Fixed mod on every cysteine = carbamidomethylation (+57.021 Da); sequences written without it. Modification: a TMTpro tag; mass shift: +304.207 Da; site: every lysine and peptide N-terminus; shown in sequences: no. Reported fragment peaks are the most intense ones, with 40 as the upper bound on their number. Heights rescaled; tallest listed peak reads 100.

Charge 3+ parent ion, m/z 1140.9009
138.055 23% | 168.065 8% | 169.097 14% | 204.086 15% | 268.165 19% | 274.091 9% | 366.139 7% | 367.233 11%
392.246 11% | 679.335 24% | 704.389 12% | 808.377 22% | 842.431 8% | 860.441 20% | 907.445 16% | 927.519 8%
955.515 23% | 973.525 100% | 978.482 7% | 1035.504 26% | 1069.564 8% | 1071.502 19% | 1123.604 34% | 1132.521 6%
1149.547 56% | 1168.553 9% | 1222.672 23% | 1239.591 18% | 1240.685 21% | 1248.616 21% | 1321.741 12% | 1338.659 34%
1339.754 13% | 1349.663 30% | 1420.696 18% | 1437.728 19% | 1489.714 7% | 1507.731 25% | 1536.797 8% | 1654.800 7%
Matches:
1. SPSQSS(+79.97)LPAVVVETFSATVNGAVEGSTTTGR (tentative)
2. SPSQS(+79.97)SLPAVVVETFSATVNGAVEGSTTTGR (tentative)
Positional isomers that this scan does not fully resolve.
Fragment annotation (top candidate):
679.335 → y7
808.377 → y8
907.445 → y9
978.482 → y10
1035.504 → y11
1149.547 → y12
1248.616 → y13
1349.663 → y14
1420.696 → y15
1507.731 → y16
1654.800 → y17
392.246 → b1
704.389 → b4
1071.502 → b7
1168.553 → b8
1239.591 → b9
1338.659 → b10
1437.728 → b11
1536.797 → b12
1132.521 → y12-NH3
1489.714 → y16-H2O
860.441 → b6-H3PO4
973.525 → b7-H3PO4
1240.685 → b10-H3PO4
1339.754 → b11-H3PO4
169.097 → internal PA
268.165 → internal PAV
367.233 → internal PAVV

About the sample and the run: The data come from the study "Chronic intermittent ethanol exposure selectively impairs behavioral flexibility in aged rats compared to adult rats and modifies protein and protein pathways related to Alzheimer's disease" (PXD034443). Sample: Rattus norvegicus. Sample conditions: material: hippocampus; time: aged (70 weeks old at start); extract: phosphopeptide enrichment; tmt mix: ethanol gavage and water gavage rats; fraction: 11. The digesting enzyme was trypsin. The spectra were recorded on Q Exactive HF.